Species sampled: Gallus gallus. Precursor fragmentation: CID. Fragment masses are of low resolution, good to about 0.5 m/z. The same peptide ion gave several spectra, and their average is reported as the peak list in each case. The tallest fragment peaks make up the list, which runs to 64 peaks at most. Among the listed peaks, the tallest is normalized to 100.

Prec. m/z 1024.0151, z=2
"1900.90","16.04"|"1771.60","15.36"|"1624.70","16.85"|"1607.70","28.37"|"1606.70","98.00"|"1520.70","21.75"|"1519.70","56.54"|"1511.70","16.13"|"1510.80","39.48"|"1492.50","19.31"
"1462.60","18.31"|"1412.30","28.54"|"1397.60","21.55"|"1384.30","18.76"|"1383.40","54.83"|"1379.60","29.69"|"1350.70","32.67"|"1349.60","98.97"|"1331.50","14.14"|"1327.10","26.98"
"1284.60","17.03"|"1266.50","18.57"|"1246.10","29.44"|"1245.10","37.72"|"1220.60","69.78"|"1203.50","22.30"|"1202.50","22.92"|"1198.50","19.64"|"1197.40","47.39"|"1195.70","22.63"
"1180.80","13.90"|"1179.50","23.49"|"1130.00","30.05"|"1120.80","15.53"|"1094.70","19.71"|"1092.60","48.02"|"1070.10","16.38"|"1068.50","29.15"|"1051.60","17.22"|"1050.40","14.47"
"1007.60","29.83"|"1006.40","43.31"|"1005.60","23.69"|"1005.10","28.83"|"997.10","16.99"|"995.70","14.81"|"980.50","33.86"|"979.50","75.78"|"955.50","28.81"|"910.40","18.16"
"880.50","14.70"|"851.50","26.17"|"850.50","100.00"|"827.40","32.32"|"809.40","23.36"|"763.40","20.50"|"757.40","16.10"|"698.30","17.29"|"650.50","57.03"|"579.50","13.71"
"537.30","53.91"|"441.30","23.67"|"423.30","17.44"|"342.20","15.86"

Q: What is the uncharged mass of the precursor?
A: 2046.016 Da, obtained as 2 × (m/z − 1.00728).

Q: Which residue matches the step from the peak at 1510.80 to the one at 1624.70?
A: Here the gap is 113.90, a match for asparagine (N) with its residue mass of 114.04.

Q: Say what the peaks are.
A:
y3 +FEK: 423.30
y4 +N: 537.30
y5 +I: 650.50
y6 +I: 763.40
y7 +S: 850.50
y8 +E: 979.50
y9 +L: 1092.60
y10 +Q: 1220.60
y11 +E: 1349.60
y13 +GL: 1519.70
y14 +S: 1606.70
b3 +PDE: 342.20
b4 +V: 441.30
b7 +SGL: 698.30
b8 +E: 827.40
b9 +Q: 955.50
b10 +L: 1068.50
b12 +ES: 1284.60
b13 +I: 1397.60
b14 +I: 1510.80
b15 +N: 1624.70
b17 +FE: 1900.90
b8-H2O: 809.40
b11-H2O: 1179.50
b12-H2O: 1266.50
b13-H2O: 1379.60
y7 13C: 851.50
y8 13C: 980.50
y11 13C: 1350.70
b14 13C: 1511.70
y13 13C: 1520.70
y14 13C: 1607.70

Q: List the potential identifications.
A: PDEVSGLEQLESIINFEK (prob. 99%)

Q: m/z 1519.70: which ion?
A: m/z 1519.70 is y13: the last 13 residues (GLEQLESIINFEK), charge 1+.

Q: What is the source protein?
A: Ovalbumin (SERPINB14, P01012), residues 247 to 264.